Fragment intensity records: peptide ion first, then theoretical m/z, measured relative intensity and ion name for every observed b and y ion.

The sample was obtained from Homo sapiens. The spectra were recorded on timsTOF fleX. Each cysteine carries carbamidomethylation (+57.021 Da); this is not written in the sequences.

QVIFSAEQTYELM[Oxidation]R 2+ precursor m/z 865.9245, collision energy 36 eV
435.238 ... 91% = y3
488.287 ... 81% = b4
564.281 ... 14% = y4
646.356 ... 14% = b6
727.344 ... 47% = y5
956.451 ... 14% = y7
1004.505 ... 100% = b9
1085.493 ... 42% = y8
1156.530 ... 42% = y9
1243.562 ... 19% = y10
1503.715 ... 39% = y12

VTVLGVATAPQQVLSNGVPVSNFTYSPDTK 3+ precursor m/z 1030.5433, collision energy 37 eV
413.276 ... 100% = b4
460.240 ... 27% = y4
470.297 ... 32% = b5
547.272 ... 41% = y5
569.366 ... 38% = b6
640.403 ... 34% = b7
678.328 ... 41% = y12++
710.336 ... 41% = y6
727.862 ... 44% = y13++
741.451 ... 49% = b8
811.383 ... 19% = y7
812.488 ... 34% = b9
813.394 ... 30% = y15++
909.540 ... 33% = b10
958.452 ... 33% = y8
1072.495 ... 40% = y9
1139.571 ... 37% = y21++
1159.527 ... 7% = y10
1175.090 ... 50% = y22++
1225.614 ... 39% = y23++
1258.595 ... 42% = y11
1261.132 ... 33% = y24++
1264.726 ... 28% = b13
1339.177 ... 18% = y26++
1355.648 ... 46% = y12
1464.842 ... 38% = b15
1511.738 ... 25% = y14

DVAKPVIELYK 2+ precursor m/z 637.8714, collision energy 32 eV
414.235 ... 94% = b4
423.260 ... 26% = y3
552.303 ... 57% = y4
665.387 ... 57% = y5
723.440 ... 45% = b7
764.455 ... 43% = y6
852.483 ... 28% = b8
861.508 ... 100% = y7
965.567 ... 22% = b9
989.603 ... 16% = y8
1060.640 ... 58% = y9
1128.630 ... 24% = b10

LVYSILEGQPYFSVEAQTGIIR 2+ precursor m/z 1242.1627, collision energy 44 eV
458.309 ... 81% = y4
463.255 ... 61% = b4
559.356 ... 92% = y5
576.339 ... 60% = b5
687.415 ... 45% = y6
689.423 ... 60% = b6
758.452 ... 47% = y7
818.466 ... 39% = b7
875.487 ... 63% = b8
887.495 ... 23% = y8
986.563 ... 64% = y9
1003.546 ... 100% = b9
1073.595 ... 82% = y10
1100.599 ... 25% = b10
1480.779 ... 12% = y13

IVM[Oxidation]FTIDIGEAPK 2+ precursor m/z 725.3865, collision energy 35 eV
244.166 ... 30% = y2
360.195 ... 21% = b3
444.245 ... 25% = y4
501.267 ... 40% = y5
507.264 ... 37% = b4
608.311 ... 60% = b5
614.351 ... 26% = y6
721.395 ... 30% = b6
729.378 ... 80% = y7
836.422 ... 31% = b7
842.462 ... 95% = y8
943.509 ... 98% = y9
949.506 ... 15% = b8
1006.528 ... 5% = b9
1090.578 ... 100% = y10
1135.570 ... 6% = b10
1206.608 ... 5% = b11
1237.613 ... 45% = y11
1336.682 ... 11% = y12

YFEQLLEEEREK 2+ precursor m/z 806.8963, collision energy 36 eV
440.182 ... 35% = b3
561.299 ... 13% = y4
568.240 ... 25% = b4
681.324 ... 7% = b5
690.342 ... 44% = y5
794.408 ... 7% = b6
819.384 ... 40% = y6
932.468 ... 100% = y7
1045.552 ... 38% = y8
1173.611 ... 6% = y9
1302.654 ... 24% = y10

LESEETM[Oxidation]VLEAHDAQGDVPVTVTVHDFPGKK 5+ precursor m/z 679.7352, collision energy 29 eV
459.209 ... 77% = b4
614.838 ... 64% = y11++
664.372 ... 69% = y12++
689.299 ... 27% = b6
691.377 ... 33% = y6
712.898 ... 71% = y13++
878.888 ... 38% = b16++
935.403 ... 26% = b8
936.402 ... 81% = b17++
985.936 ... 100% = b18++
1048.487 ... 42% = b9
1248.566 ... 25% = b11

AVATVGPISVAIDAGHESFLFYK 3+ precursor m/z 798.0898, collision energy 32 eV
310.176 ... 7% = y2
343.198 ... 42% = b4
442.266 ... 55% = b5
457.245 ... 9% = y3
499.287 ... 44% = b6
570.329 ... 45% = y4
798.906 ... 74% = y14++
804.429 ... 37% = y6
842.422 ... 58% = y15++
898.965 ... 40% = y16++
947.491 ... 56% = y17++
976.002 ... 100% = y18++
1025.536 ... 56% = y19++
1076.060 ... 33% = y20++
1111.578 ... 49% = y21++
1127.552 ... 18% = y9
1161.112 ... 39% = y22++
1198.589 ... 8% = y10
1313.616 ... 7% = y11

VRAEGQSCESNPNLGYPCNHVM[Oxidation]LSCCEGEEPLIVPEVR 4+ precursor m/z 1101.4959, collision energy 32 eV
461.790 ... 66% = y8++
500.283 ... 55% = y4
526.311 ... 68% = y9++
599.351 ... 28% = y5
609.762 ... 100% = b11++
712.435 ... 52% = y6
771.852 ... 83% = b14++
843.895 ... 41% = y14++
881.894 ... 57% = b16++
922.572 ... 41% = y8
1051.615 ... 48% = y9
1104.474 ... 9% = b10
1180.657 ... 55% = y10
1218.517 ... 21% = b11
1321.098 ... 49% = y22++

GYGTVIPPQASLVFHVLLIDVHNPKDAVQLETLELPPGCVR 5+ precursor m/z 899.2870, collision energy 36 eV
343.176 ... 63% = y6++
379.161 ... 84% = b4
478.230 ... 39% = b5
588.292 ... 72% = y5
591.314 ... 52% = b6
685.345 ... 100% = y6
688.366 ... 36% = b7
798.429 ... 31% = y7
927.472 ... 42% = y8
1003.577 ... 54% = b19++
1040.556 ... 22% = y9
1068.560 ... 39% = y19++
1141.603 ... 16% = y10

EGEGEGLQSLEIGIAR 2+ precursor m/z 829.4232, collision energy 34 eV
529.346 ... 100% = y5
559.199 ... 13% = b6
658.388 ... 53% = y6
672.284 ... 29% = b7
800.342 ... 87% = b8
858.504 ... 15% = y8
887.374 ... 59% = b9
986.563 ... 97% = y9
1000.458 ... 74% = b10
1129.501 ... 13% = b11
1156.668 ... 24% = y11
1242.585 ... 38% = b12
1483.728 ... 71% = b15